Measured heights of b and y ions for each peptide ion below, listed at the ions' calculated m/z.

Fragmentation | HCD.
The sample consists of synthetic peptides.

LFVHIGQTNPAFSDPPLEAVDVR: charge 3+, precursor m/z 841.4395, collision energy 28
175.119 / 5% "y1"
261.160 / 3% "b2"
274.187 / 36% "y2"
389.214 / 4% "y3"
449.753 / 6% "y8^2+"
497.287 / 9% "b4"
498.280 / 100% "y9^2+"
505.775 / 15% "b9^2+"
554.301 / 11% "b10^2+"
555.793 / 3% "y10^2+"
559.320 / 7% "y5"
589.819 / 14% "b11^2+"
610.371 / 7% "b5"
663.354 / 5% "b12^2+"
667.393 / 2% "b6"
672.843 / 1% "y12^2+"
688.362 / 5% "y6"
706.870 / 2% "b13^2+"
756.888 / 4% "y14^2+"
764.383 / 3% "b14^2+"
795.451 / 5% "b7"
801.446 / 3% "y7"
812.910 / 1% "b15^2+"
813.910 / 1% "y15^2+"
896.499 / 5% "b8"
898.499 / 23% "y8"
995.552 / 85% "y9"
1010.542 / 36% "b9"
1110.579 / 12% "y10"
1178.632 / 11% "b11"
1197.611 / 14% "y11"
1325.700 / 2% "b12"
1344.679 / 11% "y12"
1415.717 / 1% "y13"
1512.769 / 1% "y14"
1527.759 / 17% "b14"

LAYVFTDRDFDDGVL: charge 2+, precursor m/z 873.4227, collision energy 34
132.102 / 22% "y1"
185.128 / 68% "b2"
231.170 / 20% "y2"
348.192 / 100% "b3"
447.260 / 13% "b4"
936.442 / 10% "y8"
966.504 / 6% "b8"
1051.469 / 12% "y9"
1081.531 / 21% "b9"
1152.517 / 39% "y10"
1228.600 / 11% "b10"
1299.585 / 91% "y11"
1343.627 / 58% "b11"
1398.654 / 28% "y12"
1458.654 / 21% "b12"
1515.675 / 49% "b13"
1561.717 / 13% "y13"

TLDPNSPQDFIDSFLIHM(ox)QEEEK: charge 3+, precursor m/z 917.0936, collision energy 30
147.113 / 9% "y1"
215.139 / 58% "b2"
276.155 / 9% "y2"
330.166 / 45% "b3"
405.198 / 6% "y3"
473.700 / 10% "y7^2+"
628.294 / 6% "b6"
662.299 / 9% "y5"
703.835 / 6% "y11^2+"
809.335 / 18% "y6"
817.890 / 10% "y13^2+"
891.424 / 17% "y14^2+"
946.393 / 59% "y7"
948.938 / 23% "y15^2+"
1012.967 / 7% "y16^2+"
1059.478 / 21% "y8"
1061.494 / 100% "y17^2+"
1105.010 / 33% "y18^2+"
1172.562 / 15% "y9"
1210.557 / 51% "y20^2+"
1406.662 / 10% "y11"
1521.689 / 9% "y12"

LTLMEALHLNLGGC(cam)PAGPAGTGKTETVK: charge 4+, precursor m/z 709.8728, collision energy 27
147.113 / 9% "y1"
215.139 / 74% "b2"
246.181 / 2% "y2"
328.223 / 6% "b3"
347.229 / 4% "y3"
438.574 / 21% "y14^3+"
459.264 / 4% "b4"
460.756 / 3% "y9^2+"
491.917 / 4% "y15^3+"
544.801 / 22% "y11^2+"
567.626 / 2% "y18^3+"
568.810 / 6% "b10^2+"
573.312 / 26% "y12^2+"
577.319 / 6% "y5"
588.306 / 4% "b5"
608.830 / 5% "y13^2+"
625.352 / 7% "b11^2+"
643.335 / 2% "y20^3+"
657.357 / 94% "y14^2+"
659.343 / 6% "b6"
682.374 / 11% "b13^2+"
689.021 / 13% "y21^3+"
726.716 / 7% "y22^3+"
737.372 / 9% "y15^2+"
750.395 / 18% "y23^3+"
762.436 / 10% "y7"
765.883 / 10% "y16^2+"
787.740 / 11% "b24^3+"
793.409 / 46% "y24^3+"
794.393 / 61% "y17^2+"
837.089 / 76% "y25^3+"
850.935 / 9% "y18^2+"
863.483 / 7% "y8"
874.784 / 100% "y26^3+"
907.957 / 10% "y19^2+"
908.467 / 37% "y27^3+"
909.486 / 37% "b8"
920.505 / 10% "y9"
964.499 / 10% "y20^2+"
1033.028 / 4% "y21^2+"
1088.595 / 15% "y11"
1136.613 / 6% "b10"
1145.616 / 8% "y12"
1313.706 / 5% "y14"

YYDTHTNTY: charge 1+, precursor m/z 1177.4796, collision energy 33
283.129 / 12% "y2"
327.134 / 16% "b2"
442.161 / 31% "b3"
543.209 / 27% "b4"
635.278 / 83% "y5"
680.267 / 100% "b5"
736.326 / 46% "y6"
781.315 / 97% "b6"
851.353 / 23% "y7"
895.358 / 44% "b7"
996.406 / 28% "b8"
1014.416 / 11% "y8"

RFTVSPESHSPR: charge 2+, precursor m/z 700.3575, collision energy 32
272.172 / 53% "y2"
564.775 / 50% "b10^2+"
583.295 / 90% "y5"
622.307 / 27% "y11^2+"
809.390 / 54% "y7"
817.420 / 95% "b7"
896.422 / 53% "y8"
904.452 / 40% "b8"
1041.511 / 35% "b9"
1128.543 / 49% "b10"
1243.607 / 100% "y11"

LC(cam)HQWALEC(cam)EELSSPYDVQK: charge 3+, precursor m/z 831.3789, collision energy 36
147.113 / 35% "y1"
275.171 / 33% "y2"
374.240 / 25% "y3"
375.195 / 6% "y6^2+"
411.181 / 27% "b3"
489.267 / 34% "y4"
539.240 / 43% "b4"
652.330 / 25% "y5"
725.319 / 40% "b5"
749.383 / 97% "y6"
796.356 / 100% "b6"
836.415 / 45% "y7"
909.440 / 41% "b7"
923.447 / 72% "y8"
1036.531 / 19% "y9"
1038.483 / 39% "b8"
1165.573 / 20% "y10"

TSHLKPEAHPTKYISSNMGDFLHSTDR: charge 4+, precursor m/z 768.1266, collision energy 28
175.119 / 76% "y1"
308.146 / 55% "y5^2+"
326.146 / 74% "b3"
364.688 / 17% "y6^2+"
438.222 / 29% "y7^2+"
439.230 / 52% "b4"
478.226 / 64% "y4"
495.736 / 11% "y8^2+"
501.262 / 26% "b9^2+"
524.246 / 18% "y9^2+"
564.302 / 10% "b15^3+"
567.325 / 17% "b5"
589.767 / 11% "y10^2+"
600.312 / 17% "b11^2+"
615.284 / 100% "y5"
664.359 / 25% "b12^2+"
690.330 / 54% "y18^3+"
728.369 / 40% "y6"
732.357 / 37% "b20^3+"
733.820 / 25% "y13^2+"
736.016 / 14% "y19^3+"
790.362 / 26% "y14^2+"
793.420 / 27% "b7"
835.061 / 30% "y22^3+"
871.894 / 25% "y15^2+"
875.437 / 25% "y7"
877.759 / 19% "y23^3+"
915.454 / 13% "y24^3+"
935.941 / 16% "y16^2+"
946.487 / 18% "b17^2+"
986.465 / 12% "y17^2+"
990.464 / 30% "y8"
1001.516 / 48% "b9"
1034.991 / 30% "y18^2+"
1047.485 / 64% "y9"
1098.031 / 14% "b20^2+"
1178.526 / 14% "y10"
1292.569 / 14% "y11"

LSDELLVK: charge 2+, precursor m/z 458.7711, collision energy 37
147.113 / 42% "y1"
201.123 / 21% "b2"
246.181 / 57% "y2"
316.150 / 6% "b3"
359.265 / 34% "y3"
445.193 / 100% "b4"
472.349 / 19% "y4"
558.277 / 41% "b5"
601.392 / 21% "y5"
716.419 / 28% "y6"
803.451 / 66% "y7"

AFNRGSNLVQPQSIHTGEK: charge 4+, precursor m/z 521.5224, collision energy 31
147.113 / 28% "y1"
219.113 / 12% "b2"
332.842 / 7% "y9^3+"
333.177 / 13% "y3"
374.180 / 8% "b7^2+"
430.722 / 14% "b8^2+"
434.225 / 13% "y4"
450.233 / 4% "y8^2+"
480.257 / 5% "b9^2+"
489.257 / 7% "b4"
498.759 / 100% "y9^2+"
544.286 / 4% "b10^2+"
546.278 / 11% "b5"
571.283 / 23% "y5"
612.323 / 8% "y11^2+"
622.326 / 4% "y17^3+"
633.310 / 9% "b6"
646.326 / 5% "b18^3+"
671.348 / 3% "y18^3+"
684.367 / 8% "y6"
700.357 / 4% "b13^2+"
747.353 / 55% "b7"
771.400 / 30% "y7"
860.437 / 52% "b8"
899.458 / 8% "y8"
959.506 / 14% "b9"
996.511 / 35% "y9"

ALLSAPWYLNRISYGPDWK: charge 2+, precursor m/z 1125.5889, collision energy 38
147.113 / 29% "y1"
185.128 / 100% "b2"
298.213 / 17% "b3"
333.192 / 90% "y2"
385.245 / 13% "b4"
545.272 / 31% "y4"
602.293 / 52% "y5"
852.389 / 23% "y7"
897.952 / 14% "y14^2+"
1235.617 / 14% "y10"
1348.701 / 16% "y11"
1511.764 / 17% "y12"
1794.896 / 28% "y14"

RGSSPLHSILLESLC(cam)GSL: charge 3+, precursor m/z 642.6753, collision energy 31
110.071 / 9% "Imm-H"
132.102 / 41% "y1"
219.134 / 43% "y2"
276.155 / 12% "y3"
368.198 / 12% "b7^2+"
388.194 / 2% "b4"
411.714 / 32% "b8^2+"
436.186 / 24% "y4"
468.257 / 43% "b9^2+"
485.247 / 2% "b5"
524.799 / 93% "b10^2+"
581.341 / 50% "b11^2+"
598.331 / 15% "b6"
645.862 / 100% "b12^2+"
689.378 / 96% "b13^2+"
735.390 / 11% "b7"
745.920 / 9% "b14^2+"
822.422 / 6% "b8"
825.935 / 13% "b15^2+"
854.446 / 7% "b16^2+"
897.962 / 7% "b17^2+"
935.506 / 11% "b9"
1048.590 / 8% "b10"
1161.674 / 2% "b11"
1490.833 / 2% "b14"